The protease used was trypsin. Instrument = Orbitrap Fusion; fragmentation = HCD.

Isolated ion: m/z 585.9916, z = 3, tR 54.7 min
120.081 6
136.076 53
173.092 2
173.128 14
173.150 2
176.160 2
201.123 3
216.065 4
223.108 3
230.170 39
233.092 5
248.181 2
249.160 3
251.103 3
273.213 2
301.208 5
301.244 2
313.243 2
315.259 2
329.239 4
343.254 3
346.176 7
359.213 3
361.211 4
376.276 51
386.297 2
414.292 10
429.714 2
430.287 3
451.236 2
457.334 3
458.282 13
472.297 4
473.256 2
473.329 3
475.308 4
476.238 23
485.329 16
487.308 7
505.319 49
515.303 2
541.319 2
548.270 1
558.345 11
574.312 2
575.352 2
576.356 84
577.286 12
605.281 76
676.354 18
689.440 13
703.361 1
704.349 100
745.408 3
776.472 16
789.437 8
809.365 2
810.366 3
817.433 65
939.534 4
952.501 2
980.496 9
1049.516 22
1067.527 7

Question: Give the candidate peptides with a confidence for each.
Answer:
* [TMT6plex]-MDEVLYSIAEK[TMT6plex] (high, 99%)

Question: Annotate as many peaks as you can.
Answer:
  136.076 Y immonium
  173.128 internal-SI-CO
  201.123 internal-SI
  223.108 internal-YS-CO
  230.170 cleaved tag
  233.092 internal-YS-H2O
  251.103 internal-YS
  361.211 b1
  376.276 y1
  476.238 b2
  487.308 y2-H2O
  505.319 y2
  558.345 y3-H2O
  576.356 y3
  577.286 a3
  605.281 b3
  676.354 a4
  689.440 y4
  704.349 b4
  776.472 y5
  789.437 a5
  817.433 b5
  939.534 y6
  952.501 a6
  980.496 b6
  1049.516 b7-H2O
  1067.527 b7